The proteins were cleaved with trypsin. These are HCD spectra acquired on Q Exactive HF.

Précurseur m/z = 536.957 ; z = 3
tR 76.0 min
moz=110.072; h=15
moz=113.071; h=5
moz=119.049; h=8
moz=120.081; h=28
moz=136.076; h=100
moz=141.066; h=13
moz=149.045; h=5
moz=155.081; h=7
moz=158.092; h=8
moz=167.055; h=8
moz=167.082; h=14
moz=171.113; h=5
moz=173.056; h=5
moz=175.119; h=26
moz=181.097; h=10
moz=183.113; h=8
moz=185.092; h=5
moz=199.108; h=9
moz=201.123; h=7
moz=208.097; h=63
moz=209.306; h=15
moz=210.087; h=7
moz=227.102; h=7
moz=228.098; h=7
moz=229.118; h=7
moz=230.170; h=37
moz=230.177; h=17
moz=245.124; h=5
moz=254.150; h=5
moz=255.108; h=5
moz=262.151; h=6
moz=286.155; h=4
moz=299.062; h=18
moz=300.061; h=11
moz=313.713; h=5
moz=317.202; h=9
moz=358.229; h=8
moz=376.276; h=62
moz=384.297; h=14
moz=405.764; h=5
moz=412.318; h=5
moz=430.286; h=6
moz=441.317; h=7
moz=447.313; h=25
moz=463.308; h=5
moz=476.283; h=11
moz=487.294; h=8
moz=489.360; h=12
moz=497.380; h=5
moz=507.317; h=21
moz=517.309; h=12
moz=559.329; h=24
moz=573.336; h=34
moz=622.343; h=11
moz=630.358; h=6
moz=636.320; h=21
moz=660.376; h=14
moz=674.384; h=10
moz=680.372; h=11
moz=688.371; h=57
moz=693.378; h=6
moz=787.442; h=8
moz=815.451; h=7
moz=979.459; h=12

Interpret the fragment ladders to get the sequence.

The precursor appears at m/z 536.957 with charge 3+; its neutral mass is 1607.849 Da.

y series (read from the C-terminus; start 19.018, water plus a proton):
y1 376.276: +357.258 = K(+229.16)
y2 507.317: +131.041 = M
y3 622.343: +115.026 = D
y4 693.378: +71.035 = A
What remains between the final y ion and the whole peptide (MH+)? 915.48 = residues left unassigned

b ladder (N-terminus first), start = proton (1.007):
b1 317.202: +316.195 = S with the terminal +229.16
b2 430.286: +113.084 = L/I
b3 559.329: +129.043 = E
b4 688.371: +129.042 = E
b5 787.442: +99.071 = V

Given the precursor mass, the b ion at 787.442 and the y ion at 693.378 break bonds that are 129.04 apart: E

The spectrum is assigned to (tmt)-SIEEVEADMK(tmt), calculated mass 1607.848 Da. Caveat: nothing in these steps tells L from I.

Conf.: very high
Ions assigned: 230.17 [cleaved tag]; 317.20 [b1]; 376.28 [y1]; 430.29 [b2]; 507.32 [y2]; 559.33 [b3]; 622.34 [y3]; 660.38 [a4]; 688.37 [b4]; 693.38 [y4]; 787.44 [b5]